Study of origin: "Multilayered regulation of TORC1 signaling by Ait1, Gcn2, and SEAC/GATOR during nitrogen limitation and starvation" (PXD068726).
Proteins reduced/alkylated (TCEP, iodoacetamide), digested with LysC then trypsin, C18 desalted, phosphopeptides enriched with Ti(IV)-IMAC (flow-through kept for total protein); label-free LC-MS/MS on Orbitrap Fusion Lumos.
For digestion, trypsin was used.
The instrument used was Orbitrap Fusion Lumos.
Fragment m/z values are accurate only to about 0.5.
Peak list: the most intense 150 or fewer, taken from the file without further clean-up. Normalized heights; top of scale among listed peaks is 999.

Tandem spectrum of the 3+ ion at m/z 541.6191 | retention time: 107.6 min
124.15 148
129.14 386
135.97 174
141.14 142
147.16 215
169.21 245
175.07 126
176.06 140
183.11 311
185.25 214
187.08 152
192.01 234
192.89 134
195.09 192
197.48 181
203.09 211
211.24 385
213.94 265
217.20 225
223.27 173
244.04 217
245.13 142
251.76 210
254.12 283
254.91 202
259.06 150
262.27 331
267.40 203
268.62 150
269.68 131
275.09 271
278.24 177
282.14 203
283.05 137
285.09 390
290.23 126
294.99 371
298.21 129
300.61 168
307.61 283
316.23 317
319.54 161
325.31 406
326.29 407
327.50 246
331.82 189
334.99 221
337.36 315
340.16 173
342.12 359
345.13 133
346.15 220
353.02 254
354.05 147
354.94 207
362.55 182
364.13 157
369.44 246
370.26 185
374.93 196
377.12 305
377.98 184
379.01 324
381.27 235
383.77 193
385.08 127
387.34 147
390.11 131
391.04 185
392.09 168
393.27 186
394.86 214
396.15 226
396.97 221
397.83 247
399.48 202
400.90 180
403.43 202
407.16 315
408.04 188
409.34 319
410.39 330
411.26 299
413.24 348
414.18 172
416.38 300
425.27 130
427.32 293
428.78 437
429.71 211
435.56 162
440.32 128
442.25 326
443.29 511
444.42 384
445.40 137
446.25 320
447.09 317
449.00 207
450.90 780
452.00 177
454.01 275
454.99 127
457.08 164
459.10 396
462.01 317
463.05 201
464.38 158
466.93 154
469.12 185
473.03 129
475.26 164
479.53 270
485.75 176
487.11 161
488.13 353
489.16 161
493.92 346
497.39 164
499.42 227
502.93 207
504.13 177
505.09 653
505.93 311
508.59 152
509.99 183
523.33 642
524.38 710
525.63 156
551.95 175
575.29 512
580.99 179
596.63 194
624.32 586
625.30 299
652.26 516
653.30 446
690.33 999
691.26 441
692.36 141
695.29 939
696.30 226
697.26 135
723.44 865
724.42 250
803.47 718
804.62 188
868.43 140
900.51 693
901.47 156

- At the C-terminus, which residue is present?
  Arginine, symbol R.

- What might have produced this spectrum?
  RFGSGFAPLDEALSR - almost certain

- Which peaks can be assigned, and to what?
  175.07 = y1 | 262.27 = y2 | 446.25 = y4 | 575.29 = y5 | 690.33 = y6 | 803.47 = y7 | 900.51 = y8 | 450.90 = y8 2+ | 652.26 = b6 | 723.44 = b7 | 129.14 = a1 | 691.26 = y6 isotope | 724.42 = b7 isotope | 804.62 = y7 isotope | 901.47 = y8 isotope

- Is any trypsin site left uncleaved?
  Cleavage was missed after R1, for a total of 1.

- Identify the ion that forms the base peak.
  Peak m/z 690.33 -> y6: the last 6 residues (DEALSR), charge 1+.

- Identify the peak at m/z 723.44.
  m/z 723.44 is b7: the first 7 residues (RFGSGFA), charge 1+.

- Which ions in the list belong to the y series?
  y1, y2, y4, y5, y6, y7 and y8.